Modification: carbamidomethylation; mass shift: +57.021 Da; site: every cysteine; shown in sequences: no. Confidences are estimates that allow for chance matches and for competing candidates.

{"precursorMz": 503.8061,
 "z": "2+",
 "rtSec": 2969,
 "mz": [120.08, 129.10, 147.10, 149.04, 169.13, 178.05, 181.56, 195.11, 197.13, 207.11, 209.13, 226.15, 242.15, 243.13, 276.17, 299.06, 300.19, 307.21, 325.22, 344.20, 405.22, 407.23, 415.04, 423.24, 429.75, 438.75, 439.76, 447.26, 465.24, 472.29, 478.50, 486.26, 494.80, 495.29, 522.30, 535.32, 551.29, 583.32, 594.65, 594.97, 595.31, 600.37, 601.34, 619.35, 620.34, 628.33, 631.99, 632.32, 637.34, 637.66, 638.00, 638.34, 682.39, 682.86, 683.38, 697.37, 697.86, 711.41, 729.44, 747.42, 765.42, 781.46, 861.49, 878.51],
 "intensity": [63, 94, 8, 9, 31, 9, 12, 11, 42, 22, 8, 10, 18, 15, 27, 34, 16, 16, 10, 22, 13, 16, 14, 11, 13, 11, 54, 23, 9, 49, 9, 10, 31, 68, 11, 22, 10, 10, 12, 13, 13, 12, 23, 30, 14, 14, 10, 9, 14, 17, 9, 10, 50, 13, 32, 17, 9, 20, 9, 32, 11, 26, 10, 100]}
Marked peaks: y3 +FQL 407.23, y4 +K 535.32, y5 +F 682.39, y6 +V 781.46, y7 +P 878.51, y7++ 439.76, b2 +KP 226.15, b3 +V 325.22, b4 +F 472.29, y2-H2O 242.15, y2-NH3 243.13, y7-NH3 861.49, b2-NH3 209.13, b3-H2O 307.21, b6-H2O 729.44, b7-NH3++ 429.75, prec-H2O++ 494.80, prec-NH3++ 495.29, internal PV-CO 169.13, internal PV 197.13, internal FK 276.17, internal PVF 344.20, internal FKF 423.24, internal VFKF 522.30, internal FKFQ 551.29, internal PVFKF 619.35, imm(F) 120.08
Proposed sequence: KPVFKFQL (confidence 99%)
Elemental formula: C51H79N11O10
Calculated mass: 1005.6011 Da
Precursor mass error: -3.5 ppm
Bonds covered: 5 of 7
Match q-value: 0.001
Observed mass: 1005.598 Da
Order not fixed by the main ion series: F6-L8

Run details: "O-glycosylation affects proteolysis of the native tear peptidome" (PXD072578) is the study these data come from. Sample from Homo sapiens. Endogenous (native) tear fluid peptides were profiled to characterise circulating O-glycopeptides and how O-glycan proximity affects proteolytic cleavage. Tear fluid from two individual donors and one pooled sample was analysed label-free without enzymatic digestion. Conditions of this sample: material: tear fluid; extract: endogenous peptides (10 kDa filtrate). Which protease was used? None; the peptides were measured undigested. Precursors were fragmented using HCD; instrument: Orbitrap Eclipse.